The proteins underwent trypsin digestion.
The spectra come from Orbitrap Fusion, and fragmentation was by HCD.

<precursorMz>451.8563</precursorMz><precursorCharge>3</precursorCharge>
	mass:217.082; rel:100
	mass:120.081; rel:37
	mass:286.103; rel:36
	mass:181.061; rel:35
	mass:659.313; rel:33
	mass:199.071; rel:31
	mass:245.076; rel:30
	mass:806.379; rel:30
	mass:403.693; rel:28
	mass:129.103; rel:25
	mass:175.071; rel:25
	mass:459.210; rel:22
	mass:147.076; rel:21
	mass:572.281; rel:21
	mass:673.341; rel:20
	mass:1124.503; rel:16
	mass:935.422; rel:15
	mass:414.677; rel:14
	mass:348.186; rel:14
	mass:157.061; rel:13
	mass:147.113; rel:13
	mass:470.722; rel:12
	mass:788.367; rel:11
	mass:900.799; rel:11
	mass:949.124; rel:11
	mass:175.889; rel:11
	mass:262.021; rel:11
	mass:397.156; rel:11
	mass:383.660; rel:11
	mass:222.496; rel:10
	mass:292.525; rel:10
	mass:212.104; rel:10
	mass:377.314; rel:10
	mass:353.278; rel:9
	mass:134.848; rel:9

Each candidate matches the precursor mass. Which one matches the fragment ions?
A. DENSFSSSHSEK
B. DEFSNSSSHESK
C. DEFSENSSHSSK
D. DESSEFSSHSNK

It is D, DESSEFSSHSNK.

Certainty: 99%
Peak annotations:
120.081: Imm-F
129.103: y1-H2O
147.076: SS-CO internal
147.113: y1
157.061: SS-H2O internal
175.071: SS internal
217.082: a2
245.076: b2
348.186: y3
403.693: y7++
459.210: y8-H2O++
572.281: y5
659.313: y6
788.367: y7-H2O
806.379: y7
935.422: y8